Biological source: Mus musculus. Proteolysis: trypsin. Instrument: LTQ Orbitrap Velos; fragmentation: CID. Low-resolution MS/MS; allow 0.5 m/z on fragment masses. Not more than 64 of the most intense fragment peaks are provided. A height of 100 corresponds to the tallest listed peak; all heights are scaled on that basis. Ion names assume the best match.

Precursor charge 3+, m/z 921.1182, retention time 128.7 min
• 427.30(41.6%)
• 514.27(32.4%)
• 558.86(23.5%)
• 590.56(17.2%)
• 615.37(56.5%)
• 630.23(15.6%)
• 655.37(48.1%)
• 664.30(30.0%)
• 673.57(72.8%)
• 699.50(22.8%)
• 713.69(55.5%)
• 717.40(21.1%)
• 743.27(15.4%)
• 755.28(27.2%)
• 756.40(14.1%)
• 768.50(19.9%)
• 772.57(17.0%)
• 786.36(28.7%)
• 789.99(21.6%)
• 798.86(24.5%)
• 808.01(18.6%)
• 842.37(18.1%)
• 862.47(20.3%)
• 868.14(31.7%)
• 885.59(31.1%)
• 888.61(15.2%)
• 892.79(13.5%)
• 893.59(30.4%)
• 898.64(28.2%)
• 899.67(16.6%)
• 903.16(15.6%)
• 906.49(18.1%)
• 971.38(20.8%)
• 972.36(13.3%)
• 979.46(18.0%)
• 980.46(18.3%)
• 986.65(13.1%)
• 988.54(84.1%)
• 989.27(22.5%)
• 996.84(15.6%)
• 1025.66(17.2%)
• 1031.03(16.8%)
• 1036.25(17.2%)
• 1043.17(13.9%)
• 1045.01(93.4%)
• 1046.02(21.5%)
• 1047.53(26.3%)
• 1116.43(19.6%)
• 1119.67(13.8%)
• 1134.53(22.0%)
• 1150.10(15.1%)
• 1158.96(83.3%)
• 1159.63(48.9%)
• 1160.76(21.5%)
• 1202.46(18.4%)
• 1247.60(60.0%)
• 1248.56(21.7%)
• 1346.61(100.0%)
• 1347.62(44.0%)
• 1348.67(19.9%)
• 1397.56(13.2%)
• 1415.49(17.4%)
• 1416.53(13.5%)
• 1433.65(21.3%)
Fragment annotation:
y4 786.36
y9 1415.49
b7 1047.53
b8 +S 1134.53
b9 +I 1247.60
b10 +V 1346.61
b11 +S 1433.65
b11^2 717.40
b15^2 988.54
b16^2 +I 1045.01
b17^2 +C[Nethylmaleimide] 1158.96
y4-H2O 768.50
b8-H2O 1116.43
b9-H2O^2 615.37
b15-H2O^2 979.46
b17-H2O^2 1150.10
y3 or b10^2 673.57
b9 M+1 1248.56
b10 M+1 1347.62
y9 M+1 1416.53
Call: [TMT6plex]-LC[Nethylmaleimide]GSGFQSIVSGC[Nethylmaleimide]QEIC[Nethylmaleimide]S[Dehydrated]K[TMT6plex] (0.90)
Elemental formula: C114[13C]8H191N27[15N]2O37S3
Calculated monoisotopic mass: 2760.3327 Da
Precursor error: +0.0 ppm
Intensity explained: 46%
Bond coverage: 8 of 18
Stretches of unproven order: L1-Q7, G12-E15, S18-K19